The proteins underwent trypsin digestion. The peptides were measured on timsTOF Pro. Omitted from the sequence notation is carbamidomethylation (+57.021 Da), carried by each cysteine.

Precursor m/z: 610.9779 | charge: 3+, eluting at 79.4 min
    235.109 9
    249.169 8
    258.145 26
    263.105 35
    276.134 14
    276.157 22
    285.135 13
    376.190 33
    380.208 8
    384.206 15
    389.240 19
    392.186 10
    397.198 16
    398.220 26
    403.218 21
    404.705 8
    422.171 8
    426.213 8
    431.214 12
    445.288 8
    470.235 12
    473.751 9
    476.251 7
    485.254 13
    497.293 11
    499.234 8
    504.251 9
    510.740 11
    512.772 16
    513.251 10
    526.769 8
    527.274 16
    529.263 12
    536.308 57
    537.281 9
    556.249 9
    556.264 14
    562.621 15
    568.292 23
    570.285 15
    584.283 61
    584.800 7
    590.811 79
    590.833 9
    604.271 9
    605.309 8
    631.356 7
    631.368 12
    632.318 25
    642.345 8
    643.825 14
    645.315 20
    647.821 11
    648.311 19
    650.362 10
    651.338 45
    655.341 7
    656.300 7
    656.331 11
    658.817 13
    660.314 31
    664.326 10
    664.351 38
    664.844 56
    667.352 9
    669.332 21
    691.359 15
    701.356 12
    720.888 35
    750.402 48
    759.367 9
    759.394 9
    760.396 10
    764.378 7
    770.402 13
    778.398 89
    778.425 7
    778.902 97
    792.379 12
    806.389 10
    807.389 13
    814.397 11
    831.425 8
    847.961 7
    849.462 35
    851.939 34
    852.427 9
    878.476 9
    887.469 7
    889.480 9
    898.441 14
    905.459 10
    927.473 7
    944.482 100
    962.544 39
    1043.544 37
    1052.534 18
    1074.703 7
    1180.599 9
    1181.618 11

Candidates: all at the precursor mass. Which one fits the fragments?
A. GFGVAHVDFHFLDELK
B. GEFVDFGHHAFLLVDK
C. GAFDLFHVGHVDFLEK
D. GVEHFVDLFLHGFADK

Choice C (GAFDLFHVGHVDFLEK).

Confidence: 0.99
Peak identities:
258.145: y2-H2O
276.134: b3
276.157: y2
376.190: internal FDL
384.206: internal FHV
389.240: y3
398.220: internal LFH
431.214: internal HVGH
476.251: a5
499.234: internal HVDF
504.251: b5
513.251: internal DLFH
536.308: y4
568.292: y14+++
590.811: y10++
605.309: precursor-NH3+++
648.311: b12++
651.338: y5
655.341: y11-H2O++
664.351: y11++
720.888: y12++
750.402: y6
778.398: b14++
778.902: b14++ M+1
851.939: y14++
887.469: y7
927.473: y8-NH3
944.482: y8
1043.544: y9
1180.599: b11